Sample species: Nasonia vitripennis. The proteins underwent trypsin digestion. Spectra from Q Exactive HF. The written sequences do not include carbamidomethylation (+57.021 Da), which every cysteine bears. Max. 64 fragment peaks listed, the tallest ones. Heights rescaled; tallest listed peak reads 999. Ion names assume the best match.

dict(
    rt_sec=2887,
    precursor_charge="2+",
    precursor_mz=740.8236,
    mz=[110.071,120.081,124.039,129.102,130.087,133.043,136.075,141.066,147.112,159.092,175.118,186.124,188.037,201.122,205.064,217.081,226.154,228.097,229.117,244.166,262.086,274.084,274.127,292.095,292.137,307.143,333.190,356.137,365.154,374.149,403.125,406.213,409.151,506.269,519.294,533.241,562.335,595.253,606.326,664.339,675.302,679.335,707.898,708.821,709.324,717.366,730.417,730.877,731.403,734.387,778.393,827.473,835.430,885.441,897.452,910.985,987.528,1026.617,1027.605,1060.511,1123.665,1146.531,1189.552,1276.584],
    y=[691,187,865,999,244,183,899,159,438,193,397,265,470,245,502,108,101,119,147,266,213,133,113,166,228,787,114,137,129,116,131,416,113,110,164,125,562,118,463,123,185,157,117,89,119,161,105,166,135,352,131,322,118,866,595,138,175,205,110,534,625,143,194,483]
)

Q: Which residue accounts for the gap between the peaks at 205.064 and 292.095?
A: The gap is 87.031, which matches serine (S), residue mass 87.032.

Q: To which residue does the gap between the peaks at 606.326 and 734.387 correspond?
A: A gap of 128.061 fits glutamine (Q), residue mass 128.059.

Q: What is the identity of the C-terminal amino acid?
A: Lysine, symbol K.

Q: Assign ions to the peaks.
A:
147.112 y1
307.143 y2
406.213 y3
519.294 y4
606.326 y5
734.387 y6
897.452 y7
1060.511 y8
1189.552 y9
1276.584 y10
205.064 b2
292.095 b3
129.102 y1-18
130.087 y1-17
141.066 b2-64
228.097 b3-64
274.084 b3-18
403.125 b4-18
708.821 parent-64^2
133.043 Imm-C(cam)
136.075 Imm-Y
709.324 parent-64^2 iso1

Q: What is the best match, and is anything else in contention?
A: GM[+15.9949]SEYYQSLVCK
How sure: 99%

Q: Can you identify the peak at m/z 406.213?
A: The peak at m/z 406.213 belongs to y3, i.e. the last 3 residues (VCK), charge 1+.

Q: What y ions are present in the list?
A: y1, y2, y3, y4, y5, y6, y7, y8, y9 and y10.

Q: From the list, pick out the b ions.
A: b2 and b3.

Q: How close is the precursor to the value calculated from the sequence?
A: Calculated m/z: 740.8260; error: -3.2 ppm.